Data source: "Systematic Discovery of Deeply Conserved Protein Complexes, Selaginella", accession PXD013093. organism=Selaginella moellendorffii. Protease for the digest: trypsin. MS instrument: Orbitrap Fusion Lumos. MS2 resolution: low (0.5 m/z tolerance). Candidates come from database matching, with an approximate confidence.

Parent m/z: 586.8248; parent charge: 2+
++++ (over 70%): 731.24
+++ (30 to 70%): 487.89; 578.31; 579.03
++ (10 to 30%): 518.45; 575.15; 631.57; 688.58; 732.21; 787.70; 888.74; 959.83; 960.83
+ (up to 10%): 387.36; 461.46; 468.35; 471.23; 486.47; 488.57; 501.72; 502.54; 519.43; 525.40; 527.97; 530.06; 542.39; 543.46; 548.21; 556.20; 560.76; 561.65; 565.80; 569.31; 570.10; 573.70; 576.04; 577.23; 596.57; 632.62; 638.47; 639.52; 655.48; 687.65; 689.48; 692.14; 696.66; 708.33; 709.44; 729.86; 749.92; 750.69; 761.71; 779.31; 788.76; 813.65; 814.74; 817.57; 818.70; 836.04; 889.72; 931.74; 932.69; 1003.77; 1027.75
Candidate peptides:
  GLANWLGSNLK, 0.99
Modified residues: none
Intensity explained: 24%
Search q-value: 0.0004
Observed mass: 1171.635 Da
Assignments: 461.46 is y4, 518.45 is y5, 519.43 is y5 13C, 525.40 is b5-NH3, 542.39 is b5, 578.31 is parent-H2O^2, 631.57 is y6, 638.47 is b6-NH3, 639.52 is b6-NH3 13C, 655.48 is b6, 817.57 is y7, 818.70 is y7 13C, 931.74 is y8